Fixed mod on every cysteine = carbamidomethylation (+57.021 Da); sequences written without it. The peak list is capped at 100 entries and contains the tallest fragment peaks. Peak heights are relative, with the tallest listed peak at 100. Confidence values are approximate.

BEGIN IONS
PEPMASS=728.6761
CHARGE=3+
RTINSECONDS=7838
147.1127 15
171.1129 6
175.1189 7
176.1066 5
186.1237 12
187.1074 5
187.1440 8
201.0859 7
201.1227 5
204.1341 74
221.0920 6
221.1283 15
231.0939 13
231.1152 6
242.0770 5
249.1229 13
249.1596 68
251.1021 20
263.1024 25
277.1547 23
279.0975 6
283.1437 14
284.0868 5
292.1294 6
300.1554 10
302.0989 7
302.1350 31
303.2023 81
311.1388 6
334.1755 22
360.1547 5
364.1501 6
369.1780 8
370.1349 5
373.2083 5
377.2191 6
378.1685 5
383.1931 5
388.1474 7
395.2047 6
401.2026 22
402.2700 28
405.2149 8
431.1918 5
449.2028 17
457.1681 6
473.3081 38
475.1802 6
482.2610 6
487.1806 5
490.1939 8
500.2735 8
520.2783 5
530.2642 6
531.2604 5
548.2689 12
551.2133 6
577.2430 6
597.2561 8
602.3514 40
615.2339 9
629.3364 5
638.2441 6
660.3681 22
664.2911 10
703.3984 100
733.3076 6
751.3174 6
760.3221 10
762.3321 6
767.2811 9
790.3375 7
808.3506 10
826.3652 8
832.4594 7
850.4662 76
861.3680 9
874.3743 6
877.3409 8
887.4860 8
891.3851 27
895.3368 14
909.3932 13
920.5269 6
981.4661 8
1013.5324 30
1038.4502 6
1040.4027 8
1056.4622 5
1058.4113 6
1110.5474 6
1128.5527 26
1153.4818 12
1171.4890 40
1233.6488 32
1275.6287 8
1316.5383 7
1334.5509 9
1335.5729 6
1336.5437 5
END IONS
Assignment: LYGAGSDSGTFDYFTEAVVGK 99%
Modified residues: none
Theoretical neutral mass: 2183.0059 Da
Error: +0.3 ppm
Explained intensity: 74%
Bond coverage: 17 of 20
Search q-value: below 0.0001
Taxon: Bdellovibrio bacteriovorus
Order not fixed by the main ion series: L1-Y2, G5-D7
Assigned peaks:
147.1127 → y1
204.1341 → y2
303.2023 → y3
402.2700 → y4
473.3081 → y5
602.3514 → y6
703.3984 → y7
850.4662 → y8
1013.5324 → y9
1128.5527 → y10
1275.6287 → y11
277.1547 → b2
334.1755 → b3
405.2149 → b4
664.2911 → b7
751.3174 → b8
808.3506 → b9
909.3932 → b10
1056.4622 → b11
1171.4890 → b12
1334.5509 → b13
186.1237 → y2-H2O
187.1074 → y2-NH3
832.4594 → y8-H2O
1110.5474 → y10-H2O
531.2604 → b6-H2O
733.3076 → b8-H2O
790.3375 → b9-H2O
891.3851 → b10-H2O
1038.4502 → b11-H2O
1153.4818 → b12-H2O
1316.5383 → b13-H2O
249.1596 → a2
377.2191 → a4
171.1129 → AV internal
201.0859 → EA internal
221.0920 → YG internal
221.1283 → TF-CO internal
249.1229 → TF internal
251.1021 → DY-CO internal
263.1024 → FD internal
279.0975 → DY internal
283.1437 → YF-CO internal
292.1294 → YGA internal
300.1554 → EAV internal
302.1350 → TEA internal
311.1388 → YF internal
360.1547 → FTE-H2O internal
364.1501 → TFD internal
378.1685 → FTE internal
401.2026 → TEAV internal
449.2028 → FTEA internal

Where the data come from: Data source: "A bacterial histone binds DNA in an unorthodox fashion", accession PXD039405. Sample details: organism: Bdellovibrio bacteriovorus; material: cells; extract: whole cell extract; method: Q Exactive, HCD, 120 min gradient. The protease here was trypsin. Fragmentation type: HCD.